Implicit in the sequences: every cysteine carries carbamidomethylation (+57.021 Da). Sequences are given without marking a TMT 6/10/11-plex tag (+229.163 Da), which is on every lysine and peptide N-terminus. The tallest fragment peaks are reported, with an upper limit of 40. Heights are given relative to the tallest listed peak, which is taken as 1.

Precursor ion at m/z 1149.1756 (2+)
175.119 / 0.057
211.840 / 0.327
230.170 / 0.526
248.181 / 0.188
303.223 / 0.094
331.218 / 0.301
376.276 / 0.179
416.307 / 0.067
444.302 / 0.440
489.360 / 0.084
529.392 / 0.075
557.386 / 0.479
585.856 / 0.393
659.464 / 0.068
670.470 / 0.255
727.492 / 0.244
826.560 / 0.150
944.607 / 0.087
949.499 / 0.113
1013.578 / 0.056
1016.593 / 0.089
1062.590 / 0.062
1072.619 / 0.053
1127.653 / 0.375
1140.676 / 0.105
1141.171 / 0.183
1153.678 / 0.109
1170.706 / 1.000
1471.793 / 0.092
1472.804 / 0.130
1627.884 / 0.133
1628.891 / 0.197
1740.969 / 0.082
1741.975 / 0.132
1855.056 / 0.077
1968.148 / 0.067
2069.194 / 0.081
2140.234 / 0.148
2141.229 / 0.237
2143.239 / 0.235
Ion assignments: 376.276 [y1 +K], 489.360 [y2 +L], 659.464 [y4 +GL], 944.607 [y6 +RE], 1170.706 [y8 +PE], 585.856 [y8++], 1471.793 [y11 +GED], 1627.884 [y13 +GV], 1740.969 [y14 +L], 331.218 [b1 +T], 444.302 [b2 +L], 557.386 [b3 +L], 670.470 [b4 +L], 727.492 [b5 +G], 826.560 [b6 +V], 1127.653 [b9 +GED], 1153.678 [y8-NH3], 303.223 [a1], 416.307 [a2], 529.392 [a3], 230.170 [intact tag], 1472.804 [y11 13C], 1628.891 [y13 13C], 1741.975 [y14 13C]
Likeliest peptide: TLLLGVGEDPEREGLLK
Assignment confidence: 0.99
Alternatives: none found
Chemical formula: C97[13C]8H179N23[15N]2O31; Cleavages seen: 11 of 16; Neutral mass: 2296.337 Da; Residues whose order the peaks leave open: G7-D9, P10-E11, R12-E13, G14-L15

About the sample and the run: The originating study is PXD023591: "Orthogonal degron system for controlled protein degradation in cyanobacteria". Sample species: Synechococcus elongatus PCC 7942 = FACHB-805. The sample: strain: PCC 7942; method: TMT labelling, nanoLC-MS/MS Q Exactive HF-X, HCD DDA; mixed conditions: uninduced, 2 h induced, 4 h induced degron system (3 replicates each). Peptides were produced with trypsin as the protease.